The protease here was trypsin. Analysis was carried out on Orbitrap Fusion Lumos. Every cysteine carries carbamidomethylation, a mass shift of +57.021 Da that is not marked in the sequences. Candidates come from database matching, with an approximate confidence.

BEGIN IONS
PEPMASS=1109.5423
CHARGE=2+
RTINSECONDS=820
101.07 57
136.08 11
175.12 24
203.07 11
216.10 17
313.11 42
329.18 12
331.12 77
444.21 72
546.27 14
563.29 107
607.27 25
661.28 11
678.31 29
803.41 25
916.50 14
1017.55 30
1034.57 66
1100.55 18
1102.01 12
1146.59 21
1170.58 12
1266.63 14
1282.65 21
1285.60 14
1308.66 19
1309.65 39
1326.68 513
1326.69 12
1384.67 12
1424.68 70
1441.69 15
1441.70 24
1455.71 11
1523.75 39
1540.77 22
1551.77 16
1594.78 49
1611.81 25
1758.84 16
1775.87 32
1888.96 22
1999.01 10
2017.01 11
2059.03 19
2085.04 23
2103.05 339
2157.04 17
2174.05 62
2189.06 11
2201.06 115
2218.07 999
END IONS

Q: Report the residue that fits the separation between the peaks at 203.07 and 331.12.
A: They sit 128.05 apart, and that matches glutamine (Q) (residue mass 128.06).

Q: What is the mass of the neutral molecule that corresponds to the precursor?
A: A neutral mass of 2217.070 Da follows from (m/z − 1.00728) × 2.

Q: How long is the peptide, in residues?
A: A total of 19 residues.

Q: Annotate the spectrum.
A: 101.07 imm(Q), 136.08 imm(Y), 175.12 y(1), 203.07 b(2), 216.10 internal SQ, 313.11 b(3)-H2O, 329.18 internal SQL, 331.12 b(3), 444.21 b(4), 546.27 y(5)-NH3, 563.29 y(5), 607.27 b(5), 661.28 b(6)-NH3, 678.31 b(6), 803.41 y(7)-NH3, 916.50 y(8)-NH3, 1017.55 y(9)-NH3, 1034.57 y(9), 1146.59 y(10)-NH3, 1308.66 y(11)-H2O, 1309.65 y(11)-NH3, 1326.68 y(11), 1424.68 y(12)-NH3, 1441.70 y(12), 1523.75 y(13)-NH3, 1540.77 y(13), 1594.78 y(14)-NH3, 1611.81 y(14), 2085.04 y(18)-H2O, 2103.05 y(18), 2218.07 precursor

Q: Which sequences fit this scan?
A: DSQLYAVDYETLTRPFSGR
How sure: very high

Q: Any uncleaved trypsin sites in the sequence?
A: It has none.